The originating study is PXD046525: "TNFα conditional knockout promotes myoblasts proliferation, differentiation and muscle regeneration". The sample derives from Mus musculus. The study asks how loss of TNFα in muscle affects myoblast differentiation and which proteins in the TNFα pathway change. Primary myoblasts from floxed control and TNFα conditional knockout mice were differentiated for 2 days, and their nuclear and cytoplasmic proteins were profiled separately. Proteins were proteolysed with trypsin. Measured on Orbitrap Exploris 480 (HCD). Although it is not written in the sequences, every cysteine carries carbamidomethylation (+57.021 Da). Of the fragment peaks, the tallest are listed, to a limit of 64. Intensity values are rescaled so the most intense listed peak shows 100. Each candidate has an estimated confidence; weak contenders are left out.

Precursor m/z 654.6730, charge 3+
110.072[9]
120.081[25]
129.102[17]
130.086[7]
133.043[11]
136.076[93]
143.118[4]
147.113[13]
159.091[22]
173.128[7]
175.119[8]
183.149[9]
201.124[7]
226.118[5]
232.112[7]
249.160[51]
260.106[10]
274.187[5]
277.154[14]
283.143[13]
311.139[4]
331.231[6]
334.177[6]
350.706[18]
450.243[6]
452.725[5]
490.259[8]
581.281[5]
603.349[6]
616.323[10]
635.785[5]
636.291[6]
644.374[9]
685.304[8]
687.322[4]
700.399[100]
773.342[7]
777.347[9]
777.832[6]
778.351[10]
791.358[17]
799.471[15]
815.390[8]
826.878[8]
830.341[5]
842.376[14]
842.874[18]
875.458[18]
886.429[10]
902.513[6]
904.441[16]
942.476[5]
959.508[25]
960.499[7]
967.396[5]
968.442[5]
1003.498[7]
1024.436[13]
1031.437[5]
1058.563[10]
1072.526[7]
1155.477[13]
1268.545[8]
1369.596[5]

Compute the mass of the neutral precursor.
Neutral mass = 3 × (m/z − 1.00728) = 1960.997 Da.

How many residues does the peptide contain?
Its length is 17 residues.

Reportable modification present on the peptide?
No reportable modification.

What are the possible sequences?
EDKEAFAIVCVPLSEVR 99%

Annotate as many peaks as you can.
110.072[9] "n/a"
120.081[25] "Imm-F"
129.102[17] "n/a"
130.086[7] "n/a"
133.043[11] "Imm-C(cam)"
136.076[93] "n/a"
143.118[4] "n/a"
147.113[13] "n/a"
159.091[22] "n/a"
173.128[7] "n/a"
175.119[8] "y1"
183.149[9] "n/a"
201.124[7] "n/a"
226.118[5] "n/a"
232.112[7] "n/a"
249.160[51] "n/a"
260.106[10] "n/a"
274.187[5] "y2"
277.154[14] "n/a"
283.143[13] "n/a"
311.139[4] "n/a"
331.231[6] "n/a"
334.177[6] "n/a"
350.706[18] "y6^2"
450.243[6] "n/a"
452.725[5] "b8^2"
490.259[8] "y4"
581.281[5] "n/a"
603.349[6] "y5"
616.323[10] "n/a"
635.785[5] "n/a"
636.291[6] "n/a"
644.374[9] "n/a"
685.304[8] "n/a"
687.322[4] "n/a"
700.399[100] "y6"
773.342[7] "b7-H2O"
777.347[9] "n/a"
777.832[6] "n/a"
778.351[10] "n/a"
791.358[17] "b7"
799.471[15] "y7"
815.390[8] "n/a"
826.878[8] "n/a"
830.341[5] "n/a"
842.376[14] "n/a"
842.874[18] "n/a"
875.458[18] "n/a"
886.429[10] "b8-H2O"
902.513[6] "n/a"
904.441[16] "b8"
942.476[5] "y8-NH3"
959.508[25] "y8"
960.499[7] "n/a"
967.396[5] "n/a"
968.442[5] "n/a"
1003.498[7] "b9"
1024.436[13] "n/a"
1031.437[5] "n/a"
1058.563[10] "y9"
1072.526[7] "n/a"
1155.477[13] "n/a"
1268.545[8] "n/a"
1369.596[5] "n/a"
Likely also present: YLGAWTLMGHEYMEMK, 3+, precursor 653.97. Ions: y1 147.113, b2 277.154, b3 334.177, y6 830.341, y7 967.396, y10 1268.545, y11 1369.596